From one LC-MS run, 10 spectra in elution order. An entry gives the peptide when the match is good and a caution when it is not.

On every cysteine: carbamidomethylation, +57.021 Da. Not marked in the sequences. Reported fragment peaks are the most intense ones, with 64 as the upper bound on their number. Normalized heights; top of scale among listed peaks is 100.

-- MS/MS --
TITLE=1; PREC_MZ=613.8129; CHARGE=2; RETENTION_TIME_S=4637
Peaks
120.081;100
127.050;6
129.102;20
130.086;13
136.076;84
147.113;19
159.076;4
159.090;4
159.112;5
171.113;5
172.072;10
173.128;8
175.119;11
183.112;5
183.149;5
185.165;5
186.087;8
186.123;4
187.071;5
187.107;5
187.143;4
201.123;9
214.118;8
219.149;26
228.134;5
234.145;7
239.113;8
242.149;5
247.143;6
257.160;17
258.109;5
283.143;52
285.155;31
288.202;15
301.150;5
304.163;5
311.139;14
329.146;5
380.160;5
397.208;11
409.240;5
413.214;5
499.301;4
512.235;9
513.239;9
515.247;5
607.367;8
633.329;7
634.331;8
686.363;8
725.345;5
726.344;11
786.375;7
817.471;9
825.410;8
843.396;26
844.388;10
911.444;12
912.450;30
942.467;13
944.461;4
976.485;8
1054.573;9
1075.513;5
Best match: (carb)-AGLVGPEFHEK
Probability: 80%
Fragment matches:
ion	m/z
imm F	120.081
b3+	285.155
y7+	843.396
y1-H2O+	129.102
y1+	147.113
a3+	257.160
y8+	942.467
y1-NH3+	130.086
b2+	172.072
y6+	786.375
y3+	413.214

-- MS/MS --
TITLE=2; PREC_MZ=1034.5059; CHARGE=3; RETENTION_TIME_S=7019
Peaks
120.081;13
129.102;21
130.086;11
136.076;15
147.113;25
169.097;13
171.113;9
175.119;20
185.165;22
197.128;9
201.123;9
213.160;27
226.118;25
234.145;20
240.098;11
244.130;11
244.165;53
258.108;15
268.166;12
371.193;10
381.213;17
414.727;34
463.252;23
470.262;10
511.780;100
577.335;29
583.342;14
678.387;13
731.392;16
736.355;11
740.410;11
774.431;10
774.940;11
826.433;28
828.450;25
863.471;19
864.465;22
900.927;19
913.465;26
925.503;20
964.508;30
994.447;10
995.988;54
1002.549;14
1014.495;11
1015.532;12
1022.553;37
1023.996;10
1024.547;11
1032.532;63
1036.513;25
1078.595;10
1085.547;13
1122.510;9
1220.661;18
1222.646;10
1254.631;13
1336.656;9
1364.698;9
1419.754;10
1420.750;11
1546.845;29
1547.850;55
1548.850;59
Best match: GSVADYGNLM(ox)ENQDLLGSPTPPPPPPHQR as its M+1 isotope
Probability: 80%
Fragment matches:
ion	m/z
y9++	511.780
y9+	1022.553
y7++	414.727
b3-H2O+	226.118
y7+	828.450
y8++	463.252
y8+	925.503
y1+	175.119
y11+	1220.661
y6+	731.392
imm Y	136.076
y23++	1254.631
b3+	244.130
QDLL internal	470.262
y13+	1364.698

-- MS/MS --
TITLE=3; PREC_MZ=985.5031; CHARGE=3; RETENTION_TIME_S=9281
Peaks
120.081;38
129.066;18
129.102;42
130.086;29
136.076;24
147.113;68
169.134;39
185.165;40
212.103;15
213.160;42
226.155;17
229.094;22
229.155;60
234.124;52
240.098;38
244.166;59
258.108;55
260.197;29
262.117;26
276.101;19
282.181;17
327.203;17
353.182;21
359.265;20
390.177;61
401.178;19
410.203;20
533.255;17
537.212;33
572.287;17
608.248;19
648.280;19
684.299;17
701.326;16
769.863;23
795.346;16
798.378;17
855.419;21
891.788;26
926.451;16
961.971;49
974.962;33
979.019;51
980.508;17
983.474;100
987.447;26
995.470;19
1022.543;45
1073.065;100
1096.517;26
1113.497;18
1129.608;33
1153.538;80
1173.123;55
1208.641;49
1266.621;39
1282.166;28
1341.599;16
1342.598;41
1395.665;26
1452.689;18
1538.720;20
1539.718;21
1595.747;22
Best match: NFQM(ox)ASITSPSLVVECGGERVESVVIK as its M+2 isotope
Probability: 90%
Fragment matches:
ion	m/z
y20++	1073.065
y1+	147.113
b3+	390.177
y22++	1173.123
a2+	234.124
y18++	979.019
y23++	1208.641
y19++	1022.543
y1-H2O+	129.102
imm F	120.081
b4+	537.212
y21++	1129.608
y1-NH3+	130.086
y2+	260.197
y24++	1282.166
b2+	262.117
y3+	359.265
b5+	608.248

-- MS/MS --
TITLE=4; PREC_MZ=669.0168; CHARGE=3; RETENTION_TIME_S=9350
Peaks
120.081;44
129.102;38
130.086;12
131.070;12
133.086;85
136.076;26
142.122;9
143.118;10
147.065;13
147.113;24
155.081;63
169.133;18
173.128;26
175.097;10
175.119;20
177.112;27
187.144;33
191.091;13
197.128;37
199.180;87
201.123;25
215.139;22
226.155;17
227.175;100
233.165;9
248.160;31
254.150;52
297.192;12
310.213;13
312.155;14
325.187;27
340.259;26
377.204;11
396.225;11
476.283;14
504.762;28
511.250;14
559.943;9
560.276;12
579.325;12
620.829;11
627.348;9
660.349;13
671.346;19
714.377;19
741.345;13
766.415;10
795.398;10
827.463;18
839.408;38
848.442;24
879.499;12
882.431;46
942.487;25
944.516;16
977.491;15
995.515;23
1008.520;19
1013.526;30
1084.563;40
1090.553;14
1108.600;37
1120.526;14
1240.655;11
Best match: KYIVDFLM(ox)EN(deam)GSITSIR as its M+2 isotope
Probability: 55%
Fragment matches:
ion	m/z
imm F	120.081
b8-H2O++	504.762
imm Y	136.076
y8+	848.442
y1+	175.119
b8-H2O+	1008.520
y9+	977.491
y4+	476.283
y13-H2O++	741.345
b7+	879.499
b6+	766.415

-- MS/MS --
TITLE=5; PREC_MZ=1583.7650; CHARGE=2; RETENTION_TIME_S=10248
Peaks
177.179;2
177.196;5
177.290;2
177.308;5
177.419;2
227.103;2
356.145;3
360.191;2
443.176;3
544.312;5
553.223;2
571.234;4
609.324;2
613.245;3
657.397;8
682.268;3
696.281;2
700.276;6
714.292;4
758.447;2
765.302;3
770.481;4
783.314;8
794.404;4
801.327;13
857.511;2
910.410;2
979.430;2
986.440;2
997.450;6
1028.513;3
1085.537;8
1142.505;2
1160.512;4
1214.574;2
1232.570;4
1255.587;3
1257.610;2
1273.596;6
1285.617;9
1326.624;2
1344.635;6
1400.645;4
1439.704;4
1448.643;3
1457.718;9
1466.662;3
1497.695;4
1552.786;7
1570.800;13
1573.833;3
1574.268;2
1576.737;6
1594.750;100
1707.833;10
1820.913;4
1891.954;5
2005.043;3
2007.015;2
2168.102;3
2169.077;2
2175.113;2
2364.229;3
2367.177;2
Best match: SPEEGAETPVYLALLPPDAEGPHGQFVSEK as its M+2 isotope
Probability: 99%
Fragment matches:
ion	m/z
y15+	1594.750
b15+	1570.800
b8+	801.327
y16+	1707.833
b14+	1457.718
y12+	1285.617
y10+	1085.537
b8-H2O+	783.314
PVYLAL internal	657.397
b15-H2O+	1552.786
b10+	997.450
b7+	700.276
b13+	1344.635
y15-H2O+	1576.737
b12+	1273.596
y18+	1891.954
PVYLA internal	544.312
y17+	1820.913
y7+	794.404
b11+	1160.512
y13+	1400.645
y14+	1497.695
b14-H2O+	1439.704
b6+	571.234
y22+	2364.229
PEEGAE internal	613.245
PEE internal	356.145
y9+	1028.513
b12-H2O+	1255.587
y20+	2168.102
y19+	2005.043
b7-H2O+	682.268
b4+	443.176
b13-H2O+	1326.624
b6-H2O+	553.223
precursor-NH3++	1574.268
b11-H2O+	1142.505
PE internal	227.103
b10-H2O+	979.430
y5+	609.324
y11+	1214.574
PVY internal	360.191

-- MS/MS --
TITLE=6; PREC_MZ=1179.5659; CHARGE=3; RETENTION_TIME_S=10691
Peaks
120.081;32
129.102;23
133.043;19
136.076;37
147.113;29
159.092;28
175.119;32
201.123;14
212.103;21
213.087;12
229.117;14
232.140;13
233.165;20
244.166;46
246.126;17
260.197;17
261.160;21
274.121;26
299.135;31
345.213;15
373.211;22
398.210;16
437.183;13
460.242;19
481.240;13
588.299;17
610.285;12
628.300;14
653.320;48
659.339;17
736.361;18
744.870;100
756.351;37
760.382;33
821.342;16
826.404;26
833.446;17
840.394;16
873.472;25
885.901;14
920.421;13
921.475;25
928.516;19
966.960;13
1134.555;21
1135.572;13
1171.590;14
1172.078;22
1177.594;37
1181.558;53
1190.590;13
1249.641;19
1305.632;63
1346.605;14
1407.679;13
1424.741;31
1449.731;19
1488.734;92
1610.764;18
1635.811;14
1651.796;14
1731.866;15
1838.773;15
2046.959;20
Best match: IFTSLEPEHDLNDVCLYPNSGM(ox)LLTANETPK as its M+2 isotope
Probability: 90%
Fragment matches:
ion	m/z
y14++	744.870
y14+	1488.734
y2+	244.166
imm Y	136.076
b13++	756.351
y7+	760.382
imm F	120.081
y14-CH4SO+	1424.741
PNS internal	299.135
y1+	147.113
CL internal	274.121
y15++	826.404
y8+	873.472
y1-H2O+	129.102
b2+	261.160
PN internal	212.103
b17+	2046.959
a2+	233.165
imm C(cam)	133.043
y14-NH3++	736.361
b14+	1610.764
y6+	659.339
CL-CO internal	246.126
y5+	588.299
y3+	345.213
SL internal	201.123
y4-NH3++	229.117
y15+	1651.796
b15++	885.901
CLY internal	437.183

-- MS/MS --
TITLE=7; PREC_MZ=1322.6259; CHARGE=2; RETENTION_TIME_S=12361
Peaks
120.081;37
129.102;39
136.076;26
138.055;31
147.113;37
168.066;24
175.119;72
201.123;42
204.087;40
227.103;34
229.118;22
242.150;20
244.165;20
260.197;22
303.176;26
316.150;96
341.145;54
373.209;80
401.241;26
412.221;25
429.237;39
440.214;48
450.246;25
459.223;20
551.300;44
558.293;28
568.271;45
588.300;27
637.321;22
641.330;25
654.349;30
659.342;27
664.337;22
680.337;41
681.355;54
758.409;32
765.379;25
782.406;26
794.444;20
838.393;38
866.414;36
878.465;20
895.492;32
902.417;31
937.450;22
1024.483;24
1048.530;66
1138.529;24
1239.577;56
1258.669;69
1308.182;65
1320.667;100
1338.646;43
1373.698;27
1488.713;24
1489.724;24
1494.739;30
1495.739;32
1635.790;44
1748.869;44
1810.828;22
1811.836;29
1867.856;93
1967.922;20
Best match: SLDIFTVGGSGDGVVTNSAWETFQR as its M+1 isotope
Probability: 85%
Fragment matches:
ion	m/z
b3+	316.150
y18+	1867.856
y1+	175.119
y10+	1239.577
y11+	1338.646
b2+	201.123
y5+	680.337
b4+	429.237
imm F	120.081
y6+	866.414
b7-H2O+	758.409
y13+ isotope	1495.739
y13+	1494.739
y17+ isotope	1811.836
b5-H2O+	558.293
b6-H2O+	659.342
y2+	303.176
a4+	401.241
y3+	450.246
y9+	1138.529
y8+	1024.483
y17+	1810.828
y7+	937.450

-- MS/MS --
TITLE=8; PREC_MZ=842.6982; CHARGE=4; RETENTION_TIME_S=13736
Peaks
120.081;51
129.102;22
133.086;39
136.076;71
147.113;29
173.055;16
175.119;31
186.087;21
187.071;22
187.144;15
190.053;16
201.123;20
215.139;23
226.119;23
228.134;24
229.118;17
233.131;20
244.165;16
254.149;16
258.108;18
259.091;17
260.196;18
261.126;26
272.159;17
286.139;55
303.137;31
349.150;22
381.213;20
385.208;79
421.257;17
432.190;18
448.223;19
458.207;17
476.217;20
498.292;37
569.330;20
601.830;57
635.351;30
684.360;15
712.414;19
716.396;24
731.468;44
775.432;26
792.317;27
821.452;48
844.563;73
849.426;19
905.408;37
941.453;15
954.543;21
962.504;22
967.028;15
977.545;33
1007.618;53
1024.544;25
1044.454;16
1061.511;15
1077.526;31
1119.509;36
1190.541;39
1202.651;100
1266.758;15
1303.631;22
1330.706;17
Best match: M(ox)LSQPYLLDPSITLGQYVQPQGVSVVDFVR as its M+2 isotope
Probability: 90%
Fragment matches:
ion	m/z
y11+	1202.651
imm Y	136.076
y11++	601.830
imm F	120.081
y7+	821.452
y9+	977.545
y1+	175.119
b9+	1077.526
y5+	635.351
b2+	261.126
b8+	962.504
GQY internal	349.150
b4+	476.217
a2+	233.131
PSITLG internal	569.330
a4+	448.223
b7+	849.426
TLG internal	272.159
y12+	1330.706
b4-H2O+	458.207
y3+	421.257
TLG-H2O internal	254.149

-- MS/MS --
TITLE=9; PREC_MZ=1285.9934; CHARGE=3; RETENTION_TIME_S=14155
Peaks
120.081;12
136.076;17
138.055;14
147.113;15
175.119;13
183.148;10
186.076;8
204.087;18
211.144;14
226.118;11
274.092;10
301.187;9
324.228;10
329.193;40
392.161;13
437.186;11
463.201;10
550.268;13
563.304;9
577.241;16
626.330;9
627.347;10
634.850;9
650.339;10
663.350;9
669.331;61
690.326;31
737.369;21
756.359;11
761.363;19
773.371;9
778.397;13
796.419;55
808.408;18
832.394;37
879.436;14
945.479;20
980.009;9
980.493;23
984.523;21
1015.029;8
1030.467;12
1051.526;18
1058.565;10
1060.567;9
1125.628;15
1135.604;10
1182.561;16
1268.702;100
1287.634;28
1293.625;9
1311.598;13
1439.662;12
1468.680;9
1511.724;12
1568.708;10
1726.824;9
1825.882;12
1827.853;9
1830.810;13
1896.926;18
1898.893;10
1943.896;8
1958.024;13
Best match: QLESNKIPELDM(ox)TEVVAPFMANIPLLLYPQDGPR as its M+1 isotope
Probability: 35%
Next best: QLESNKIPELDMTEVVAPFM(ox)ANIPLLLYPQDGPR as its M+1 isotope [10%]; QLESN(deam)KIPELDMTEVVAPFM(ox)ANIPLLLYPQDGPR [10%]
Fragment matches (first sequence):
ion	m/z
y11+	1268.702
y6+	669.331
b7-NH3+	796.419
y3+	329.193
y7+	832.394
y8+	945.479
b17-NH3+	1896.926
imm Y	136.076
IP internal	211.144
y1+	175.119
imm F	120.081
b16-NH3+	1825.882
PQ internal	226.118
IPL internal	324.228
y9+	1058.565
IP-CO internal	183.148
b10-NH3+	1135.604
y11++	634.850
b15-NH3+	1726.824

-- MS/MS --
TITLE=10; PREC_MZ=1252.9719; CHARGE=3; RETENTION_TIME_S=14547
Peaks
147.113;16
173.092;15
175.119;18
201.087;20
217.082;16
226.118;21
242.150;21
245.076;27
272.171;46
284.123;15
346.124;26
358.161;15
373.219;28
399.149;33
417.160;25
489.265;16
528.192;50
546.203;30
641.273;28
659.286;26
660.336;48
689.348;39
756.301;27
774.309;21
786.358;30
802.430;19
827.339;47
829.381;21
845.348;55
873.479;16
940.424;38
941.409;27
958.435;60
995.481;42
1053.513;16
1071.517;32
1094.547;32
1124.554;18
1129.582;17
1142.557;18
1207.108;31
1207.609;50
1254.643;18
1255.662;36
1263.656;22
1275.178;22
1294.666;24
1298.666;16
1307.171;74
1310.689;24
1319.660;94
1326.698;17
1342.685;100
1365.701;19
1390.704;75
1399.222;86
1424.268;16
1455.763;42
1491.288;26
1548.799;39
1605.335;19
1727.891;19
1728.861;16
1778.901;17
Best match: EATDELDALLASLTENLIDHTVAPQVSSTSM(ox)ITPR as its M+2 isotope
Probability: 99%
Fragment matches:
ion	m/z
b13+	1342.685
y12+	1319.660
y26++	1399.222
y13+	1390.704
y24++	1307.171
b9+	958.435
b8+	845.348
y22++ isotope	1207.609
b5-H2O+	528.192
y12++	660.336
b8-H2O+	827.339
y2+	272.171
y9+	995.481
y27++	1455.763
y29++	1548.799
b9-H2O+	940.424
y12-CH4SO+	1255.662
b4-H2O+	399.149
y10+	1094.547
b10+	1071.517
y22++	1207.108
b5+	546.203
b6-H2O+	641.273
y3+	373.219
DE internal	245.076
b7-H2O+	756.301
TDE internal	346.124
y28++	1491.288
b6+	659.286
b4+	417.160
y23++	1263.656
PQ internal	226.118
b7+	774.309
b2+	201.087
y30++	1605.335
y16+	1727.891
b11-H2O+	1124.554
y1+	175.119
y23-H2O++	1254.643
b11+	1142.557
y17-CH4SO+	1778.901
y13-CH4SO+	1326.698
b10-H2O+	1053.513
TD internal	217.082
b3-H2O+	284.123
a2+	173.092
DEL internal	358.161

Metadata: Sample species: Homo sapiens. Sample conditions: strain: SUM159; material: cancer cells; resistance: MZ1-resistant; extract: total proteome. The peptides result from digestion with trypsin. The peptide ions were fragmented by HCD.